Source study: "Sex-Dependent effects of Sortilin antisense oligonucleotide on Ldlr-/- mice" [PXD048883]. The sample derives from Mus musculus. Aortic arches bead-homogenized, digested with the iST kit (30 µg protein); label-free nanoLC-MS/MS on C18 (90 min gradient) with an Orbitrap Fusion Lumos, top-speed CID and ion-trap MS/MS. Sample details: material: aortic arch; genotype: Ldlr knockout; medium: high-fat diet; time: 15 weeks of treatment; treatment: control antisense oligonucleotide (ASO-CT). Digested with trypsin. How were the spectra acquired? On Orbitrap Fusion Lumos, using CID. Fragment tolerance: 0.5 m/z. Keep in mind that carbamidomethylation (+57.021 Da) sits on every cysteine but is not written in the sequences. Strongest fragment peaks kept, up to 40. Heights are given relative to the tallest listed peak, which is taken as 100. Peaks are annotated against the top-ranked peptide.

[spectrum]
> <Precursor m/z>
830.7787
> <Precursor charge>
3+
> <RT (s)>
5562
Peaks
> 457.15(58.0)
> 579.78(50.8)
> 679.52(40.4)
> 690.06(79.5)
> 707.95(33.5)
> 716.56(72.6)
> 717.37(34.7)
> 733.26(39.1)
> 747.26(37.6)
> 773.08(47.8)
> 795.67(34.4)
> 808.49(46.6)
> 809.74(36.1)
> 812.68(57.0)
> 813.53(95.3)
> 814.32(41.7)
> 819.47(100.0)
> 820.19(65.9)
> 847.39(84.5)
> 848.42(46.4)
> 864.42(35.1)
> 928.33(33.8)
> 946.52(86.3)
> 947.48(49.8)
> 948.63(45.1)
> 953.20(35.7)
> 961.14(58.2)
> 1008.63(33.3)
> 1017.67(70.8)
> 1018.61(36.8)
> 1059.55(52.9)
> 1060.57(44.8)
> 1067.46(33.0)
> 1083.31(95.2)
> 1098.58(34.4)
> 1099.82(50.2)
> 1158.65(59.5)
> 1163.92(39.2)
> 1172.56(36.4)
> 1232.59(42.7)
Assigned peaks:
457.15 y3
716.56 b13++
733.26 y5
773.08 b14++
847.39 y6
848.42 y6 13C
946.52 y7
947.48 y7 13C
961.14 b17++
1017.67 b18++
1059.55 y8
1060.57 y8 13C
1158.65 y9
1172.56 b20++
Call: KLISELDDGTLM(+15.99)VLVNYIYFK
Chance of being right: 0.90
Alternatives: none close
Formula: C116H184N24O34S; Monoisotopic mass: 2489.3128 Da; Mass error: +0.6 ppm; Matched intensity: 39%; Backbone bonds with an ion: 8 of 20; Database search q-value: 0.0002; Protein match: Serine (or cysteine) peptidase inhibitor, clade A, member 3K (Serpina3k, A0A0R4J0I1); Protein's organism: Mus musculus; Residues whose order the peaks leave open: K1-M12, Y19-F20